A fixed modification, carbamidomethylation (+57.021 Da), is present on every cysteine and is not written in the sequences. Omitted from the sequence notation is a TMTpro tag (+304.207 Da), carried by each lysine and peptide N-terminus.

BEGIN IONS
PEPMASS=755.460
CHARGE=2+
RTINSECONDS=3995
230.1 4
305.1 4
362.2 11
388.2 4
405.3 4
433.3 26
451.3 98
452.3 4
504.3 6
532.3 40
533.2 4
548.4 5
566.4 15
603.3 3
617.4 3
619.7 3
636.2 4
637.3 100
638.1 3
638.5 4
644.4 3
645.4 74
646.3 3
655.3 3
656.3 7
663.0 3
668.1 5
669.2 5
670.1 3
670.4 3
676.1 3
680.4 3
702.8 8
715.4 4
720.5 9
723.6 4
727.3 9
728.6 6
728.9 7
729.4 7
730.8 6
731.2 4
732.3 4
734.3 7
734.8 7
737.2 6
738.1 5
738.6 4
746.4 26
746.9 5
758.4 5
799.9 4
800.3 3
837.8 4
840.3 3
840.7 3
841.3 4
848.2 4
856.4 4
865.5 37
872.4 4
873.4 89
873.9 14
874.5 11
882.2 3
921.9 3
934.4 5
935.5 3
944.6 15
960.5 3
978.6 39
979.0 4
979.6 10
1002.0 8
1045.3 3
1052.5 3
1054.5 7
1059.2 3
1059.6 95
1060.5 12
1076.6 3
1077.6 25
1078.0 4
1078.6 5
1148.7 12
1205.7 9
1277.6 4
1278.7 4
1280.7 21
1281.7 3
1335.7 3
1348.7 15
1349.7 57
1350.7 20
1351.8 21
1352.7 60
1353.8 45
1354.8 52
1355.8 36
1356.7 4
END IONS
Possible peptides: {"GAVLIDADK": "99%"}
Modified residues: only the fixed ones | Formula: C55[13C]14H118N12[15N]4O20 | Monoisotopic mass: 1508.9059 Da | Matched intensity: 53% | Bond coverage: 8 of 8 | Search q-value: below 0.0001 | Protein: Dephospho-CoA kinase (coaE, A0A291Q662) | Location: 25-33 | Precursor neutral mass: 1508.905 Da | Residues whose order the peaks leave open: none
Peak identities: y(3)+ = 637.3; y(1)+ = 451.3; b(8)+ = 1059.6; b(6)+ = 873.4; b(4)+ = 645.4; b(3)+ = 532.3; y(6)+ = 978.6; y(5)+ = 865.5; parent-H2O++ = 746.4; y(7)+ = 1077.6; y(2)+ = 566.4; b(7)+ = 944.6; y(8)+ = 1148.7; b(8)+ isotope = 1060.5; b(1)+ = 362.2; y(4)-H2O+ = 734.3; a(3)+ = 504.3; b(5)+ = 758.4; y(2)-H2O+ = 548.4; b(3)+ isotope = 533.2; y(1)+ isotope = 452.3; a(2)+ = 405.3; a(4)+ = 617.4; y(3)+ isotope = 638.1; b(4)+ isotope = 646.3; y(6)-H2O+ = 960.5

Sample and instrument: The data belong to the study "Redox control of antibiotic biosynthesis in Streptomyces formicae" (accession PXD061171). Sample: Streptomyces formicae. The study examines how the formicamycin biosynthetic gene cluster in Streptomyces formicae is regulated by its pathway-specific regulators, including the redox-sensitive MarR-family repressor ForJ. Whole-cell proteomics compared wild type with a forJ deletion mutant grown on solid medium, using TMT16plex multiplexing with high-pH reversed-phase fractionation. Conditions of this sample: material: whole-cell biomass; medium: SFM agar; time: 5 days growth. Enzyme: trypsin. Acquisition details: instrument Orbitrap Eclipse, fragmentation CID. Expect fragment mass errors of up to 0.5 m/z.